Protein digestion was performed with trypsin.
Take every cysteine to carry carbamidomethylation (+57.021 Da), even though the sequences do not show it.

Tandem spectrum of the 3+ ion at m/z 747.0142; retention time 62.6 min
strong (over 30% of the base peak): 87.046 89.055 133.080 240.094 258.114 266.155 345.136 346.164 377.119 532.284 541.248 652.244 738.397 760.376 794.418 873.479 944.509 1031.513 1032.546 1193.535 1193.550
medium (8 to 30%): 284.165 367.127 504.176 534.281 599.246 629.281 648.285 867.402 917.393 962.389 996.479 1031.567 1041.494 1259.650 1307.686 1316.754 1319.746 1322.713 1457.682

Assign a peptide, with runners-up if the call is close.
#1 CSFEQIQSEVSAILDFTHK, very high, 99%

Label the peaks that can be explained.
{"y2-H2O": 266.155, "y2": 284.165, "int QSE": 345.136, "a3": 367.127, "b3-H2O": 377.119, "y4": 532.284, "y5-H2O": 629.281, "b5": 652.244, "y6": 760.376, "y14(2+)": 794.418, "y7": 873.479, "y8": 944.509, "b8-H2O": 962.389, "y17(2+)": 996.479, "y18-NH3(2+)": 1031.513, "y9": 1031.567, "y11": 1259.650, "y13-NH3": 1457.682}

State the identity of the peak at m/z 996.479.
You are looking at y17(2+) at m/z 996.479, which corresponds to the last 17 residues (FEQIQSEVSAILDFTHK), charge 2+.

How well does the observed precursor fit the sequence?
The mass error is -18.7 ppm, as the calculated m/z is 747.0282.

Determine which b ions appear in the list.
b5.

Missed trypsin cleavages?
Count: 0.